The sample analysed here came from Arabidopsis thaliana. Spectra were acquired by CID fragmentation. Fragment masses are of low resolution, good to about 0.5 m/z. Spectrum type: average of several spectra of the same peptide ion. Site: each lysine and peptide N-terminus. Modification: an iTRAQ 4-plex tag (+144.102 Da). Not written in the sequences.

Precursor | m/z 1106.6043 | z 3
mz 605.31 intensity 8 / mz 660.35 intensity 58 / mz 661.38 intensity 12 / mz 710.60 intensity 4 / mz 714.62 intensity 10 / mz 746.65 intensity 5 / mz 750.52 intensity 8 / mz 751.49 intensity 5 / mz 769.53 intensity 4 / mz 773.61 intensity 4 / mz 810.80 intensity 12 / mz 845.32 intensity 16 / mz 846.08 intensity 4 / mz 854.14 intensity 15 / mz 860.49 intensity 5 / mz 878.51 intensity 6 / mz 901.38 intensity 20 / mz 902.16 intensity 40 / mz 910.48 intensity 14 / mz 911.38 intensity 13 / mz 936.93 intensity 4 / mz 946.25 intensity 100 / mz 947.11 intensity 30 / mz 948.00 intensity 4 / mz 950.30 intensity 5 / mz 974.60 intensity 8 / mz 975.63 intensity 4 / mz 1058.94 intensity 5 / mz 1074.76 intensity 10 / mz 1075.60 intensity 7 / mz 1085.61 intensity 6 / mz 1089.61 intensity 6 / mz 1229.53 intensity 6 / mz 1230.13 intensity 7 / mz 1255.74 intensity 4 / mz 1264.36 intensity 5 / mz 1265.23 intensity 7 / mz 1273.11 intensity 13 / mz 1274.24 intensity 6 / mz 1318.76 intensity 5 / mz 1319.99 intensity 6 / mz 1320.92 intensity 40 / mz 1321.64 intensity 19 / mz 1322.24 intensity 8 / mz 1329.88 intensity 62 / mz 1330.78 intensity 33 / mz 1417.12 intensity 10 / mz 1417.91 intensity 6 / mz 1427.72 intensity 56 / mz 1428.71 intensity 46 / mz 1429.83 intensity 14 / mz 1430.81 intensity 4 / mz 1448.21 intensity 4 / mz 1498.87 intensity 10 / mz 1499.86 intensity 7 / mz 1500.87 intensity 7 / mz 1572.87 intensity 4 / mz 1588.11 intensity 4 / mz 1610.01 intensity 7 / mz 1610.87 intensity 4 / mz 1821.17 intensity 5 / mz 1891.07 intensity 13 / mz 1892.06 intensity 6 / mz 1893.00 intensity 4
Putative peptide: VFASGKPVPFTAESLAPEVQNSIPSSLTR, 99%
Elemental formula: C144[13C]6H241N37[15N]2O45 | Matched intensity: 61% | Bonds covered: 11 of 28 | Source protein: Glycine dehydrogenase (decarboxylating) 1, mitochondrial (GLDP1, Q94B78) | Residues: 507-535 | Species: Arabidopsis thaliana
Assignments:
660.35,y6
773.61,y7 +I
974.60,y9 +NS
1427.72,y13
714.62,y13++
1498.87,y14 +A
950.30,y18++
878.51,b6
1074.76,b8 +PV
1318.76,b10 +PF
710.60,b11++ +T
810.80,b13++ +AE
854.14,b14++ +S
910.48,b15++ +L
1891.07,b16 +A
946.25,b16++
1273.11,b22++
1329.88,b23++ +I
1085.61,y10-NH3
1264.36,b22-H2O++
1320.92,b23-H2O++
661.38,y6 iso1
1075.60,b8 iso1
1428.71,y13 iso1
1499.86,y14 iso1
1892.06,b16 iso1